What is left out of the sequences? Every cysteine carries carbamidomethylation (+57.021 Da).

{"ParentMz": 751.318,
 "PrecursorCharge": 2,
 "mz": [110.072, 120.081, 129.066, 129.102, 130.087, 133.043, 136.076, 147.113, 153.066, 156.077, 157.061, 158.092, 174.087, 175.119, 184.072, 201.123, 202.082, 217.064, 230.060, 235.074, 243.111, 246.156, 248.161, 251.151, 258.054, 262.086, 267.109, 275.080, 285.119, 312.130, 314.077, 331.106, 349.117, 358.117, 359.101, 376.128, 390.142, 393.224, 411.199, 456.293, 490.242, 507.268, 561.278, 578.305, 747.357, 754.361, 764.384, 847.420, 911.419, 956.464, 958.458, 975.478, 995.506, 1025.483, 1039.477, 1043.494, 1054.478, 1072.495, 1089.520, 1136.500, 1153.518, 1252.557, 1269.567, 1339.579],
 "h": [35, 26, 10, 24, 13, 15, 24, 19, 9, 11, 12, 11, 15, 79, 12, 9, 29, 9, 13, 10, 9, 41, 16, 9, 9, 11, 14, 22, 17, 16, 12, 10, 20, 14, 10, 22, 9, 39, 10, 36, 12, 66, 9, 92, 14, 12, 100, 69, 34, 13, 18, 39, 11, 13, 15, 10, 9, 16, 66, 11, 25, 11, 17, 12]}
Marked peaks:
764.38  y6
578.31  y5
175.12  y1
847.42  y7-64
1089.52  y9-64
507.27  y4
246.16  y2
393.22  y3
975.48  y8-64
911.42  y7
202.08  b2
120.08  imm. F
1153.52  y9
349.12  b3
285.12  b3-64
1039.48  y8
174.09  a2
747.36  y6-17
184.07  b2-18
490.24  y4-17
262.09  M[Oxidation]N internal
158.09  y1-17
1136.50  y9-17
331.11  b3-18
235.07  SM[Oxidation] internal
561.28  y5-17
390.14  M[Oxidation]NQ internal
243.11  NQ internal
217.06  SM[Oxidation]-18 internal
Assignment: NSM[Oxidation]NQM[Oxidation]WANFAR (prob. 0.99)
Elemental formula: C62H92N20O20S2 | Bonds covered: 10 of 11 | Measured neutral mass: 1500.621 Da

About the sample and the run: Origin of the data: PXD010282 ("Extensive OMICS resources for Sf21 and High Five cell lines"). The study's record names Spodoptera frugiperda and Trichoplusia ni. Experimental condition: strain: Sf21; material: cells; extract: tryptic peptides, high pH reversed-phase prefractionated; method: MaxQuant Andromeda peak list, HCD FTMS. Enzyme: trypsin. The software merged each recognised isotope cluster into one peak at charge 1.